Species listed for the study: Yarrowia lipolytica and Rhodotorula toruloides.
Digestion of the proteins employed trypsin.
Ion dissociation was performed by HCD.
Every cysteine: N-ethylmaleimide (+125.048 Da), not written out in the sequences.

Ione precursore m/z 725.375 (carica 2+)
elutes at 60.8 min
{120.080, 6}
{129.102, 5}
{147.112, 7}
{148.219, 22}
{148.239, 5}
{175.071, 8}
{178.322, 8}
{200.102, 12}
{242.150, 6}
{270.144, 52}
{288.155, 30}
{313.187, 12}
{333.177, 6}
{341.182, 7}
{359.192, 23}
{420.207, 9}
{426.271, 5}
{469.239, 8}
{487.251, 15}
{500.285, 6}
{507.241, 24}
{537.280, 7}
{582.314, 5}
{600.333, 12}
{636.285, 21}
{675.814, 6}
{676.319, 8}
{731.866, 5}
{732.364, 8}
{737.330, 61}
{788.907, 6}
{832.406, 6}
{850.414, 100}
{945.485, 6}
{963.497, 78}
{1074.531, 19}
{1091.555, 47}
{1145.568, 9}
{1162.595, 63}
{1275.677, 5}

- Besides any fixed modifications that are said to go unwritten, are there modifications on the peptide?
  The answer is no.

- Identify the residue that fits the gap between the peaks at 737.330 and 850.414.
  Observed 113.084, residue mass 113.084, matched to leucine or isoleucine (L/I).

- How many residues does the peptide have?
  Residue count: 14.

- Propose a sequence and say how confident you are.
  SSIAQILTESSGEK
Match probability: 0.99

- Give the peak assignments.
  129.102 [y1-H2O]; 147.112 [y1]; 175.071 [b2]; 200.102 [AQ internal]; 242.150 [QI internal]; 270.144 [b3-H2O]; 288.155 [b3]; 313.187 [IAQ internal]; 333.177 [y3]; 341.182 [b4-H2O]; 359.192 [b4]; 420.207 [y4]; 426.271 [IAQI internal]; 469.239 [b5-H2O]; 487.251 [b5]; 507.241 [y5]; 537.280 [y10-H2O++]; 600.333 [b6]; 636.285 [y6]; 737.330 [y7]; 832.406 [y8-H2O]; 850.414 [y8]; 945.485 [y9-H2O]; 963.497 [y9]; 1074.531 [y10-NH3]; 1091.555 [y10]; 1145.568 [y11-NH3]; 1162.595 [y11]; 1275.677 [y12]

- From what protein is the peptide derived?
  Ribosomal protein (AAT19DRAFT_16003, A0A061AI54, Rhodotorula toruloides), residues 13 to 26; the same sequence is also encoded elsewhere (other genes: 2).

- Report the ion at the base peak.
  The ion y8 gives the peak at m/z 850.414; it corresponds to the last 8 residues (LTESSGEK), charge 1+.

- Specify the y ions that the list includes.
  y1, y3, y4, y5, y6, y7, y8, y9, y10, y11 and y12.

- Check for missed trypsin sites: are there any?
  Missed sites: 0.